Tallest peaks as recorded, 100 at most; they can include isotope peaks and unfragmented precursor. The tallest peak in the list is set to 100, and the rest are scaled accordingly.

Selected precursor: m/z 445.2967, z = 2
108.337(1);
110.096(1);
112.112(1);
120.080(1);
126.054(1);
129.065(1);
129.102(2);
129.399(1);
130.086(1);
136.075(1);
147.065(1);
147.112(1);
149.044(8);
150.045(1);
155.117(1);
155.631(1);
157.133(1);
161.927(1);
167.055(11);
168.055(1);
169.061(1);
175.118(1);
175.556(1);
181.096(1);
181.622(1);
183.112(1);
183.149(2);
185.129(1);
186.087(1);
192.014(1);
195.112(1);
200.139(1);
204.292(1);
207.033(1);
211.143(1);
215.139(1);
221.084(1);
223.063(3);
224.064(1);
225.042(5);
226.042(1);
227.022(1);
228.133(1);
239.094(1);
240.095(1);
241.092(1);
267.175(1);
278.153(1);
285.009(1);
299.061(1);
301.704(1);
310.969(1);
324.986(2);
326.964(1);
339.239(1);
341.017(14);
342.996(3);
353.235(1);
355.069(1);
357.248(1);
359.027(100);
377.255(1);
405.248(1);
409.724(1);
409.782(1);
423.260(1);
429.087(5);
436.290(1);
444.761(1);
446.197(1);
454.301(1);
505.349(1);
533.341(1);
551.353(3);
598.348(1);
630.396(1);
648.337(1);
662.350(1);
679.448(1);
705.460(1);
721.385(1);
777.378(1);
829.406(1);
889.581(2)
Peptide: [Delta:H(2)C(2)]-ALKPPPIK
Estimated probability: 35%
Assigned peaks: 129.102 y(1)-H2O | 130.086 y(1)-NH3 | 147.112 y(1) | 183.149 a(2) | 211.143 b(2) | 267.175 b(5) 2+ | 339.239 b(3) | 357.248 y(3) | 436.290 b(4) | 454.301 y(4) | 505.349 a(5) | 533.341 b(5) | 551.353 y(5) | 630.396 b(6) | 679.448 y(6) | 889.581 precursor

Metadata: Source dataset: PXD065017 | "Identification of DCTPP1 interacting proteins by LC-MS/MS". Derived from Homo sapiens. The sample: strain: HTR-8/SVneo; material: cell lysate; treatment: anti-HA immunoprecipitation; extract: anti-HA immunoprecipitate, in-gel tryptic digest. Proteins were subjected to digestion with trypsin. Instrument for these spectra: Orbitrap Eclipse. The peak lists were processed by MaxQuant, which moves fragments of known charge to their 1+ m/z.